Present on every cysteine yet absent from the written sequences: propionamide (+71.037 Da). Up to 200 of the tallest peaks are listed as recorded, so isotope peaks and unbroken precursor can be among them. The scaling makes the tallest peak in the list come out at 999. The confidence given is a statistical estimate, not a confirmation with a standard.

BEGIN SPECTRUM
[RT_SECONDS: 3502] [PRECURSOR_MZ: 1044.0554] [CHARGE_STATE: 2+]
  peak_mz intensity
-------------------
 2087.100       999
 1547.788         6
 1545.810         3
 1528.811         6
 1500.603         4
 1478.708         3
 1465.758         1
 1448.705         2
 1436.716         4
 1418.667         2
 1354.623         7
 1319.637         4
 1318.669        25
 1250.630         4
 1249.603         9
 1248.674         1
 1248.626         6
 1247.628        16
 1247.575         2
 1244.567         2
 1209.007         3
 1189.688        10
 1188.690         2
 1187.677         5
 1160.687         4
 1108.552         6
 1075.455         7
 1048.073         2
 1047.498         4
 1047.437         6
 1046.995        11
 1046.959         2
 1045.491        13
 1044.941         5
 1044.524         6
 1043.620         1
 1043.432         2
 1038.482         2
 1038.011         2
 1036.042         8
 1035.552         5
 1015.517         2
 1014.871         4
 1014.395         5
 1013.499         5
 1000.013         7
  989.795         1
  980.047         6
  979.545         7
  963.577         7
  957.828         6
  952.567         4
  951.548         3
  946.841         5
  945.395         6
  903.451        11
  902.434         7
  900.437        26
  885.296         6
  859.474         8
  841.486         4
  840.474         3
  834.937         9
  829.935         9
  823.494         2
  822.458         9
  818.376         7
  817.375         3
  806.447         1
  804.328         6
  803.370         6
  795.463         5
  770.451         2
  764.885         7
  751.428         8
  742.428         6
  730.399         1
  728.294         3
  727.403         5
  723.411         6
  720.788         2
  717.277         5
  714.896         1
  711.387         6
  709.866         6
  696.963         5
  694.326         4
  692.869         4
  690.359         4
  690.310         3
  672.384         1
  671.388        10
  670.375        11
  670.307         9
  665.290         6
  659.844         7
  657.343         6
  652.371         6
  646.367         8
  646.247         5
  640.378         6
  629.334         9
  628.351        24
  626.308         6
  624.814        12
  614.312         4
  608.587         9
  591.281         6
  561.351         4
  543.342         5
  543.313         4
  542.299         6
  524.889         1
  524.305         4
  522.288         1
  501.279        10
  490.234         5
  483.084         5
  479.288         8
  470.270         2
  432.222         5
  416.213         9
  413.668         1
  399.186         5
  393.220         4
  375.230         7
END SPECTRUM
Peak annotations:
mz,ion
501.279,y4
629.334,y5 +Q
803.370,y6 +C
900.437,y7 +P
1247.628,y10 +PLH
1318.669,y11 +A
659.844,y11++
1545.810,y13 +QV
829.935,y14++ +L
979.545,y17++ +IVS
670.375,b6
840.474,b8 +VA
1187.677,b11 +PLH
764.885,y13-NH3++
524.305,b5-H2O
652.371,b6-H2O
751.428,b7-H2O
822.458,b8-H2O
1035.552,precursor-NH3++
2087.100,precursor
980.047,y17++ 13C
1188.690,b11 13C
1248.626,y10 13C
What it could be:
- EIVSLQVAPLHPCQQPTR, possible, 60%

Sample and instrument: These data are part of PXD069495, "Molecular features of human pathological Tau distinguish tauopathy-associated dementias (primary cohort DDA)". Species sampled: Homo sapiens. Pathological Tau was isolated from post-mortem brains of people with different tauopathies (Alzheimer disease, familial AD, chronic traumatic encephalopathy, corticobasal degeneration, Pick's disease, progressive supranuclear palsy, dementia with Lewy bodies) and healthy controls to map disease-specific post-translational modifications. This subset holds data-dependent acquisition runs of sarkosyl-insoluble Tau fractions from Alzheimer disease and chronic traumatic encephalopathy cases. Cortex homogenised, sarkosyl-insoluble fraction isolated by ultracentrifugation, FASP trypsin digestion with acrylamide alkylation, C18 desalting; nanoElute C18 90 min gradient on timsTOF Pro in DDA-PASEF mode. Recorded for this sample: material: cerebral cortex; clinical group: chronic traumatic encephalopathy; extract: sarkosyl-insoluble fraction. Protease: trypsin. Instrument of acquisition: timsTOF Pro.